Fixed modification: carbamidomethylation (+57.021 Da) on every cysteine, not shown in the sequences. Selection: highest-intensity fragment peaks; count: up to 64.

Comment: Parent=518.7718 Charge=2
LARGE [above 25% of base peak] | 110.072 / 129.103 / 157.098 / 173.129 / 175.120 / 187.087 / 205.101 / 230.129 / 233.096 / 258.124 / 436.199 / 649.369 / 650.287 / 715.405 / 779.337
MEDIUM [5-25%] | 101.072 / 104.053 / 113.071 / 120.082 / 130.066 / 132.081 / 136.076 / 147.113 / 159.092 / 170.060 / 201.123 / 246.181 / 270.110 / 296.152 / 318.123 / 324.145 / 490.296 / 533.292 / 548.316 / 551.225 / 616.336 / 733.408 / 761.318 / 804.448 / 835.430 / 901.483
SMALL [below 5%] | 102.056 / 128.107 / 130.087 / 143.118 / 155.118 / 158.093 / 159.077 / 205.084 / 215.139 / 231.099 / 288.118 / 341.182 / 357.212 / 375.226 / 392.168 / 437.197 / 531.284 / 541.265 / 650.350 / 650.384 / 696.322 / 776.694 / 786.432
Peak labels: 102.056 (imm(E)), 104.053 (imm(M)), 129.103 (y1-H2O), 130.087 (y1-NH3), 147.113 (y1), 205.101 (a2), 233.096 (b2), 246.181 (y2), 270.110 (internal GTE-H2O), 288.118 (internal GTE), 357.212 (y3-H2O), 375.226 (y3), 533.292 (y5), 715.405 (y7-H2O), 733.408 (y7), 786.432 (y8-H2O), 804.448 (y8)
Suggested sequence: TMASLGTEVK
Estimated probability: 0.99
Modifications: none | Formula: C43H77N11O16S | Calculated monoisotopic mass: 1035.5270 Da | Mass error: +1.9 ppm | Backbone bonds with an ion: 6 of 9 | Organism: Neurospora crassa | Measured neutral mass: 1035.529 Da | Residues the ladder does not order: T1-M2, S4-L5, G6-T7

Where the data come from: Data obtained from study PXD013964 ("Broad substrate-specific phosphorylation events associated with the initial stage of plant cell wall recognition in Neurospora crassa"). The sample originates from Neurospora crassa. Conditions of this sample: strain: FGSC 2489; genotype: wild type; medium: Vogel's salts, pre-grown on 2% sucrose; treatment: D-xylose; dose: 2 mM; time: 2 minute. The peptides come from proteins digested with trypsin. Tandem mass spectra were obtained on Q Exactive.